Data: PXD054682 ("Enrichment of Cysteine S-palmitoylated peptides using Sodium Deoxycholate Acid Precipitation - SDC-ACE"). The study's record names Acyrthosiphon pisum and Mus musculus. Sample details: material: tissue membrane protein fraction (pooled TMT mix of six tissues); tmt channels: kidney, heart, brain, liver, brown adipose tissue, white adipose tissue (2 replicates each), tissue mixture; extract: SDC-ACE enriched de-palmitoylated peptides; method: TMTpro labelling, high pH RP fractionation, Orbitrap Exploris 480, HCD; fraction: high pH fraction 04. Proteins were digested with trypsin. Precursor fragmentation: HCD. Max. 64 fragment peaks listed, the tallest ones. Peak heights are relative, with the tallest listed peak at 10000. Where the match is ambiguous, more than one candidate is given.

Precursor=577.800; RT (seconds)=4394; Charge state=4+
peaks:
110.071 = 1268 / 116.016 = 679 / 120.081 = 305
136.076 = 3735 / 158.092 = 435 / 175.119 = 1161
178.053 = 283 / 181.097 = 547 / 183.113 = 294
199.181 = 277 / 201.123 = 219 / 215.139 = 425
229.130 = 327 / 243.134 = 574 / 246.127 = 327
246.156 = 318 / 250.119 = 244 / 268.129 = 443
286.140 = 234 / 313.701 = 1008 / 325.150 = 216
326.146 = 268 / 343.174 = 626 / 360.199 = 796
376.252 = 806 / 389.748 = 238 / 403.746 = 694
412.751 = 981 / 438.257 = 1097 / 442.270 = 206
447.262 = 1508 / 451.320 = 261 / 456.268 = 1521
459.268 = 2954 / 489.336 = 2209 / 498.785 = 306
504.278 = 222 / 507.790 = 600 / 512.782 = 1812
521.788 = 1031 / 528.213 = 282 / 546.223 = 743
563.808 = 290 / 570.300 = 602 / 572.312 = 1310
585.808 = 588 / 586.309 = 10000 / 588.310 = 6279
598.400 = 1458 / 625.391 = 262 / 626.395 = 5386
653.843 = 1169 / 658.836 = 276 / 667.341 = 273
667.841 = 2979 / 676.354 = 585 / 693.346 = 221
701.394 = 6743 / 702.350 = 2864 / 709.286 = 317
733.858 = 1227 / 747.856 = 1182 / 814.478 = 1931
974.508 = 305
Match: [TMTpro]-ALHPTSMEYC[Carbamidomethyl]IIEVNAR, 99%
Calculated mass: 2307.1676 Da
Intensity explained: 80%
Protein match: Carbamoyl-phosphate synthase [ammonia], mitochondrial (Cps1, Q8C196)
Neutral mass: 2307.171 Da
Termini: one end was not made by the enzyme
Residues the ladder does not order: P4-T5
Identified fragments: [(175.119, "y1"), (246.156, "y2"), (360.199, "y3"), (459.268, "y4"), (588.310, "y5"), (701.394, "y6"), (814.478, "y7"), (974.508, "y8"), (376.252, "b1"), (489.336, "b2"), (626.395, "b3"), (313.701, "b3++"), (412.751, "b5++"), (456.268, "b6++"), (521.788, "b7++"), (586.309, "b8++"), (667.841, "b9++"), (747.856, "b10++"), (158.092, "y1-NH3"), (229.130, "y2-NH3"), (343.174, "y3-NH3"), (570.300, "y5-H2O"), (403.746, "b5-H2O++"), (447.262, "b6-H2O++"), (512.782, "b7-H2O++"), (658.836, "b9-H2O++"), (598.400, "a3"), (215.139, "internal IE-CO"), (243.134, "internal IE"), (268.129, "internal PTS-H2O"), (286.140, "internal PTS"), (546.223, "internal PTSME"), (709.286, "internal PTSMEY"), (110.071, "immonium H"), (136.076, "immonium Y")]